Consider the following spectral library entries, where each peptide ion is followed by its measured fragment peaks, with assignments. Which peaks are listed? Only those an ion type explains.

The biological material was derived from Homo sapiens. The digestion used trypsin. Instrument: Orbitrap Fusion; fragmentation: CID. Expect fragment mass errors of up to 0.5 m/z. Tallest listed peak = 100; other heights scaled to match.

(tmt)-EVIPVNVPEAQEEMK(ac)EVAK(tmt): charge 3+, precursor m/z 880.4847
(376.3,69) y1, (377.3,16) y1 iso1, (447.3,69) y2, (458.2,16) b2, (546.3,24) y3
(571.3,100) b3, (572.4,46) b3 iso1, (675.2,30) y4, (676.1,15) y4 iso1, (767.4,18) b5
(823.4,17) b13-18^2, (830.7,38) y12^2, (832.3,20) b13^2, (845.3,33) y5, (863.6,28) b6-18
(980.6,100) b7, (1047.9,19) b16^2, (1097.5,41) b17^2
Posterior probability: 0.99

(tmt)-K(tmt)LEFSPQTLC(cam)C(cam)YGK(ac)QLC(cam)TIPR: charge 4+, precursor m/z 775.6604
(272.2,16) y2, (486.3,8) y4, (646.5,17) y5, (752.2,23) b9^2, (759.5,25) y6
(819.1,100) b16^3, (832.0,12) b10^2, (887.5,9) y7, (888.6,7) y7 iso1, (912.1,12) b11^2
(937.7,100) b19-18^3, (1107.3,11) b14^2, (1171.2,7) b15^2
Posterior probability: 0.99

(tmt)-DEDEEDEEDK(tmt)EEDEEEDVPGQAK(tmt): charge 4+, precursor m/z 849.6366
(365.3,65) y5^2, (376.2,11) y1, (447.4,18) y2, (632.3,13) y4, (633.3,3) y4 iso1
(729.4,100) y5, (730.4,34) y5 iso1, (911.3,10) b11^2, (976.2,37) b12^2, (1033.6,9) b13^2
(1098.2,28) b14^2, (1162.7,9) b15^2, (1284.5,16) b17^2
Posterior probability: 0.99